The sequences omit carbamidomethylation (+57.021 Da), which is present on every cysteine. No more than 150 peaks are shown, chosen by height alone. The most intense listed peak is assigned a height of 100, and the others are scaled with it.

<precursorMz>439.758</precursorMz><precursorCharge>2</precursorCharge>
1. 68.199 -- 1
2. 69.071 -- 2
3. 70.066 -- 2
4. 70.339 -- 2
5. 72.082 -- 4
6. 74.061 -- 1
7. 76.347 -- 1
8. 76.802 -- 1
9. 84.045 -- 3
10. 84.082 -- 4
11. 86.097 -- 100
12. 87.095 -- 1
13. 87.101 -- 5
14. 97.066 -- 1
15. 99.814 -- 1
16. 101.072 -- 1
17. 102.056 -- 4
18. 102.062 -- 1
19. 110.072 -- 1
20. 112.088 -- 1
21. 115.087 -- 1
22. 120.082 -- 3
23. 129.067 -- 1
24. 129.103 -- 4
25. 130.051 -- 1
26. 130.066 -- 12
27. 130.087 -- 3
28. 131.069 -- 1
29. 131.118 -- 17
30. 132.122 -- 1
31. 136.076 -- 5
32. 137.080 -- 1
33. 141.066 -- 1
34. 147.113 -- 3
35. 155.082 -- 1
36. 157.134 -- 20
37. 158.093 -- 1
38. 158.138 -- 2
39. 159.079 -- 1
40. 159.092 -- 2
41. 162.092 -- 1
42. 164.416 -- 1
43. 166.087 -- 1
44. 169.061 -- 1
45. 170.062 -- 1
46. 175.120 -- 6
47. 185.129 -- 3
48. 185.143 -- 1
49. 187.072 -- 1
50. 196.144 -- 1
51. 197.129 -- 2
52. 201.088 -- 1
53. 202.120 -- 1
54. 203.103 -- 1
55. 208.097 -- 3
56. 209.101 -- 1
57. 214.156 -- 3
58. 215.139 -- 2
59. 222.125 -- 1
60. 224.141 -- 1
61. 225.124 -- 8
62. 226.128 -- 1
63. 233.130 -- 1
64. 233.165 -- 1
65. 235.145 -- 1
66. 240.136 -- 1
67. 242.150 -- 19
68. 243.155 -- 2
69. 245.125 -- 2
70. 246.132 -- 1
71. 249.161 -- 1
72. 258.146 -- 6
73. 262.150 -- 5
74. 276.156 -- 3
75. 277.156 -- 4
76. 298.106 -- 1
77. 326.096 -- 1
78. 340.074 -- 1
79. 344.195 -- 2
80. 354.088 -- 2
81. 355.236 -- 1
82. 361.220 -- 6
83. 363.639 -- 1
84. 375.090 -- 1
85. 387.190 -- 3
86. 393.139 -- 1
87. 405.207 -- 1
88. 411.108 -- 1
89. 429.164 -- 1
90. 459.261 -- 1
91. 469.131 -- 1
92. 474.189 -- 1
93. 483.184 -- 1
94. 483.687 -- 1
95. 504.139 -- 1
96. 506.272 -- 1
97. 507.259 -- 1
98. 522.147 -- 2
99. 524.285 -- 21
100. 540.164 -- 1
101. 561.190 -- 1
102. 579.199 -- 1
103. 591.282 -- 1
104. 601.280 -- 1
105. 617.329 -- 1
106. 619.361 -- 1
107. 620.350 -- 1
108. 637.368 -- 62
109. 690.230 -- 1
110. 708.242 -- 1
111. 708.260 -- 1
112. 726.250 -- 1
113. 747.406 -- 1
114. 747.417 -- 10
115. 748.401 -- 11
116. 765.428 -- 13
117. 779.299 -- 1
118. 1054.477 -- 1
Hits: {"IQLYVSR": 0.99}
Calculated monoisotopic mass: 877.5022 Da
Share of listed intensity explained: 67%
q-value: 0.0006
Measured neutral mass: 877.501 Da
What each peak is: V immonium 72.082, Q-NH3 immonium 84.045, L/I immonium 86.097, L/I immonium M+1 87.101, Q immonium 101.072, R-NH3 immonium 112.088, Y immonium 136.076, Y immonium M+1 137.080, y1-NH3 158.093, y1 175.120, a2 214.156, b2-H2O 224.141, b2-NH3 225.124, b2-NH3 M+1 226.128, b2 242.150, b2 M+1 243.155, y2-NH3 245.125, LY-CO internal 249.161, y2 262.150, LY internal 277.156, y3-NH3 344.195, b3 355.236, y3 361.220, y4-H2O 506.272, y4-NH3 507.259, y4 524.285, y5-H2O 619.361, y5 637.368, y6-H2O 747.417, y6-NH3 748.401, y6 765.428

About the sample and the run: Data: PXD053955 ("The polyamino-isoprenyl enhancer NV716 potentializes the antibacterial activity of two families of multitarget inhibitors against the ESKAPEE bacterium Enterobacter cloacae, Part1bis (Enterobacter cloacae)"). Sample source (organism): Enterobacter cloacae. The sample: strain: ATCC 23355; material: cell lysate; extract: streptavidin enrichment of click-labelled proteins. Digest: trypsin. Spectrometer: Q Exactive Plus. These are deconvoluted peaks, so an ion of higher charge, the precursor included, can appear at its 1+ m/z.